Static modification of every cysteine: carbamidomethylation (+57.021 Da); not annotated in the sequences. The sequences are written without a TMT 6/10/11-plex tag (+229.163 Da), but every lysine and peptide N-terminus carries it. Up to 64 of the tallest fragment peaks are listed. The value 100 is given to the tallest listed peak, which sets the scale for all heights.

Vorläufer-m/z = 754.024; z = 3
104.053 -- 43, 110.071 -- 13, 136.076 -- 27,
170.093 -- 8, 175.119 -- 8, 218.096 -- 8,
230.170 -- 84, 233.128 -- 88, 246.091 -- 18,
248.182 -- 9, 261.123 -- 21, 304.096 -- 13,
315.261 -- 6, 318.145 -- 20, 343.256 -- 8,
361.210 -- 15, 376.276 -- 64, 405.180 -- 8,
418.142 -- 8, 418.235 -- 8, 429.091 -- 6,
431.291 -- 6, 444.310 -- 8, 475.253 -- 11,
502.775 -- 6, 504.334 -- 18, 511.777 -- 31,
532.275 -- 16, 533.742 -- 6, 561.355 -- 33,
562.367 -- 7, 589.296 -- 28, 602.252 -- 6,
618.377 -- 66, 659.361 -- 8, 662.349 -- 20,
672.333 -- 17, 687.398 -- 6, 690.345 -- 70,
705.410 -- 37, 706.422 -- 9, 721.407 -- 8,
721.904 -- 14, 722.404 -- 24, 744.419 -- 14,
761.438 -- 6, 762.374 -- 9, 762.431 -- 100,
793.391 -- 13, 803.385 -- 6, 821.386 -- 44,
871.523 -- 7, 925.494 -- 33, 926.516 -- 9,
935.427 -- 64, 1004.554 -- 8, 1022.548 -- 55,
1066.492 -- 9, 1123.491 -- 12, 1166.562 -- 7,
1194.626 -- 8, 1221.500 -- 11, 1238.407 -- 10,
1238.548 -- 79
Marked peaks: 376.276 (y(1) +K) | 504.334 (y(2) +Q) | 561.355 (y(3) +G) | 618.377 (y(4) +G) | 705.410 (y(5) +S) | 762.431 (y(6) +G) | 925.494 (y(7) +Y) | 1022.548 (y(8) +P) | 511.777 (y(8)++) | 361.210 (b(1) +M) | 418.235 (b(2) +G) | 475.253 (b(3) +G) | 532.275 (b(4) +G) | 589.296 (b(5) +G) | 690.345 (b(6) +T) | 821.386 (b(7) +M) | 935.427 (b(8) +N) | 1123.491 (b(10) +MG) | 687.398 (y(5)-H2O) | 744.419 (y(6)-H2O) | 502.775 (y(8)-H2O++) | 672.333 (b(6)-H2O) | 1221.500 (b(11)-NH3) | 662.349 (a(6)) | 793.391 (a(7)) | 218.096 (int. MN-CO) | 233.128 (int. PY-CO) | 246.091 (int. MN) | 261.123 (int. PY) | 304.096 (int. MGD) | 318.145 (int. PYG) | 405.180 (int. PYGS) | 418.142 (int. NMGD) | 104.053 (imm(M)) | 136.076 (imm(Y)) | 230.170 (cleaved tag)
Top hit: MGGGGTMNMGDPYGSGGQK [very high, 99%]
Formula: C87[13C]8H152N24[15N]2O31S3 | Matched intensity: 78% | Backbone bonds with an ion: 17 of 18 | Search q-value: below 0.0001 | Source protein: Splicing factor proline and glutamine rich (Sfpq, A0ABZ3NND6) | Protein's organism: Rattus norvegicus | Precursor neutral mass: 2259.050 Da | Order not shown by the fragments: M9-G10

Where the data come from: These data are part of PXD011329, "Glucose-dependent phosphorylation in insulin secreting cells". Source organism: Rattus norvegicus. The sample: strain: INS-1E; material: cell lysate; medium: Krebs-Ringer bicarbonate HEPES buffer; multiplexed conditions: high glucose 16.7 mM and low glucose 2.5 mM at 5, 30 and 60 min. The protein sample was treated with trypsin for digestion. Which instrument? LTQ Orbitrap Elite.